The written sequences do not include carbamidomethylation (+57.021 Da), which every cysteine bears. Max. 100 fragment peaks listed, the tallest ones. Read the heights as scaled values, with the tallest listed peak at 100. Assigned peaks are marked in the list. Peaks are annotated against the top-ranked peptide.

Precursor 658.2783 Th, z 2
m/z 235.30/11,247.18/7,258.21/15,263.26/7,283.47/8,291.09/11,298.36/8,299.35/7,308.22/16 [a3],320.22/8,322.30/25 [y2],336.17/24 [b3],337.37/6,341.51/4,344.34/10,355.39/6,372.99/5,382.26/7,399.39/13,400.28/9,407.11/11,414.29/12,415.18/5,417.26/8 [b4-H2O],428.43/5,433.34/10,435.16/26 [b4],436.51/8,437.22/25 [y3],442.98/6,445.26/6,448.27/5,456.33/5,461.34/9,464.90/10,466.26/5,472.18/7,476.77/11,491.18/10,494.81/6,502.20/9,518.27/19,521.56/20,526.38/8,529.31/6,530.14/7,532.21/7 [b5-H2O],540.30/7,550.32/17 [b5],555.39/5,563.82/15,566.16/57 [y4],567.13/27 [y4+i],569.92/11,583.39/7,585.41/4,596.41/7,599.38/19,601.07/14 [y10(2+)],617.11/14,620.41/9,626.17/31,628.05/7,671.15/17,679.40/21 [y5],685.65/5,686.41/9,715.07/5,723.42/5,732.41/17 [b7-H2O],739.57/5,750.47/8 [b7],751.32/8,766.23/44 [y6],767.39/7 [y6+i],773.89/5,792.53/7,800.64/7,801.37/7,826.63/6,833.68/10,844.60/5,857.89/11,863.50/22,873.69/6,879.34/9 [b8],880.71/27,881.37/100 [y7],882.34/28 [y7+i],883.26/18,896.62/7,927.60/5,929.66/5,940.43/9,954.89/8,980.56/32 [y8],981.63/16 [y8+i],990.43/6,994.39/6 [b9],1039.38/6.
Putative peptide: N[Deamidated]GYVDSIEDM[Oxidation]R
Probability correct: 95%
PTMs: deamidation on N1 and oxidation on M10; Chemical formula: C53H82N14O23S; Theoretical neutral mass: 1314.5398 Da; Mass error: +1.7 ppm; Matched intensity: 43%; Bonds covered: 8 of 10; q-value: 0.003; Taxon: Sus scrofa; Residues whose order the peaks leave open: G2-Y3, M10-R11

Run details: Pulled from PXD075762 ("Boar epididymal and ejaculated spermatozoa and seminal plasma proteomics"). Source organism: Sus scrofa domesticus. The study characterises the proteomes of boar epididymal spermatozoa, ejaculated spermatozoa and seminal plasma to identify seminal plasma proteins bound to ejaculated sperm. Pooled samples from several boars were separated by SDS-PAGE into 20 gel bands each, and each band was analysed by nanoLC-MS/MS, in technical triplicate for the sperm samples. Experimental condition: strain: Pietrain; material: epididymal spermatozoa; health: mature fertile; fraction: gel band 17; extract: SDS extraction, SDS-PAGE in-gel tryptic digest. The peptides come from proteins digested with trypsin. The instrument was LTQ Orbitrap Velos, and the fragmentation method was CID. Low-resolution MS/MS; allow 0.5 m/z on fragment masses.